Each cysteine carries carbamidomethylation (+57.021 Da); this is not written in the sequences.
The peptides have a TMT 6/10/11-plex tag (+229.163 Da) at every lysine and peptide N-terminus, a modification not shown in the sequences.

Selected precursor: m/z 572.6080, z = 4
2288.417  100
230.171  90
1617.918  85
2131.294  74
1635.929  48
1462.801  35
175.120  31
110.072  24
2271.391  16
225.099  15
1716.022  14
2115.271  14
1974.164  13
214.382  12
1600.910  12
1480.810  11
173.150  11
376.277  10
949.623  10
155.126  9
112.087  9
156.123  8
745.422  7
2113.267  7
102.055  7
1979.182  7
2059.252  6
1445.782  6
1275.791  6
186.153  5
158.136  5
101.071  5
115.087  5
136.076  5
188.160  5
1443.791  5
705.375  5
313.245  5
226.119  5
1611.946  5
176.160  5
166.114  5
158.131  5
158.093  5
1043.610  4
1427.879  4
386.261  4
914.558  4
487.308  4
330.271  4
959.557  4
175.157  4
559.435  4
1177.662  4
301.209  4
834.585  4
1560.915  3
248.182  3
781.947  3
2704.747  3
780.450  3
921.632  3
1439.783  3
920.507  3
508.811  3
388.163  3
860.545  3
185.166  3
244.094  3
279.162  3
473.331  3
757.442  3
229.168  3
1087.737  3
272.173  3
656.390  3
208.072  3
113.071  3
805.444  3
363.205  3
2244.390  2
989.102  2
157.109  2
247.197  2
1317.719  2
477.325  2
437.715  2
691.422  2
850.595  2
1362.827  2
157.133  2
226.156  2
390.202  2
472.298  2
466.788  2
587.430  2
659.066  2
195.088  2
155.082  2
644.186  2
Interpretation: CIKPNETKKPR
Estimated probability: 0.90
PTMs: only the fixed ones
Chemical formula: C90[13C]16H183N23[15N]4O25S
Calculated monoisotopic mass: 2286.4017 Da
Intensity explained: 18%
Protein: Unconventional myosin-Ie (MYO1E, Q12965)
Location: 586-596
Precursor neutral mass: 2286.403 Da
Residues whose order the peaks leave open: I2-K3, P4-E6, T7-K9
Peak assignments:
102.055,immonium E
112.087,immonium R-NH3
157.109,y1-H2O+
158.093,y1-NH3+
175.120,y1+
230.171,tag ion
272.173,y2+
390.202,b1+
860.545,b3+
949.623,y10++
1087.737,y5+
1427.879,y8+

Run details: In terms of species, the sample is from Homo sapiens. Sample conditions: strain: iPSC line with NKX2-1 GFP and SFTPC tdTomato reporters; material: iPSC-derived alveolar epithelial type 2 cells; genotype: doxycycline-inducible KRAS G12D in AAVS1; extract: whole proteome; tmt mix: doxycycline vs vehicle. Protein digestion was performed with trypsin. MS used: Q Exactive HF-X. The software merged each recognised isotope cluster into one peak at charge 1.